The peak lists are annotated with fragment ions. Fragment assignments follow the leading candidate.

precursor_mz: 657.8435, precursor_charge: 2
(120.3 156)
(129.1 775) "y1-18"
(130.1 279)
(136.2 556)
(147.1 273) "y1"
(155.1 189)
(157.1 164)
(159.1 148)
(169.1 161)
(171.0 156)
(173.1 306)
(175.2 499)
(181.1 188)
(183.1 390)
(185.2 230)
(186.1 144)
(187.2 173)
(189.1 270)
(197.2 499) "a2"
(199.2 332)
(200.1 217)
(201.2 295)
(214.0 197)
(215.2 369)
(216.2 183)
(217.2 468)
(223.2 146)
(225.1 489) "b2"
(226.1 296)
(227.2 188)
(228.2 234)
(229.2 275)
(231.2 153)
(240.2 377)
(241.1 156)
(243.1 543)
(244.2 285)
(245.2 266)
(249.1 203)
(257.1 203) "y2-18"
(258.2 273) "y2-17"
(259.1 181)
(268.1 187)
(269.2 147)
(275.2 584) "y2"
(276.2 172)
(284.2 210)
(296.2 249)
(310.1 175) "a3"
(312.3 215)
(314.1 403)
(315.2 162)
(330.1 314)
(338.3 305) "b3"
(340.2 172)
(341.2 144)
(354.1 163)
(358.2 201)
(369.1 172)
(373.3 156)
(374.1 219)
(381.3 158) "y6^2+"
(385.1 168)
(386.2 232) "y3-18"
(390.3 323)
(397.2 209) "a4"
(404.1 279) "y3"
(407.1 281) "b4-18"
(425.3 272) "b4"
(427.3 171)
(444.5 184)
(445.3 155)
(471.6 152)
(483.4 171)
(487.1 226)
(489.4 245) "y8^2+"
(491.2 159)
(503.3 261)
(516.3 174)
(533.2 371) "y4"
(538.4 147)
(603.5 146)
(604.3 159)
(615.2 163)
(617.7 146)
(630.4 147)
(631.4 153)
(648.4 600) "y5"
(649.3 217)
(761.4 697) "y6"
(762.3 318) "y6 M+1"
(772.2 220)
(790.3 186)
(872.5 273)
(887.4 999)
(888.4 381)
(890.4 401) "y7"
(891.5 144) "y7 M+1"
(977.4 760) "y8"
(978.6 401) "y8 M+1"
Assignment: (-nh3)-QLLSELDEEKK (99%)
Modified residues: ammonia loss on the N-terminus | Bond coverage: 9 of 10 | Protein's organism: Mus musculus

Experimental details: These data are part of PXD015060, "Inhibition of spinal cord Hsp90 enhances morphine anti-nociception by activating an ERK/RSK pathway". The sample was prepared from Mus musculus. Conditions of this sample: material: spinal cord lysate; extract: SDS-PAGE gel slice, in-gel trypsin digest. Instrument used: Orbitrap Fusion Lumos. Fragment m/z values are accurate only to about 0.5.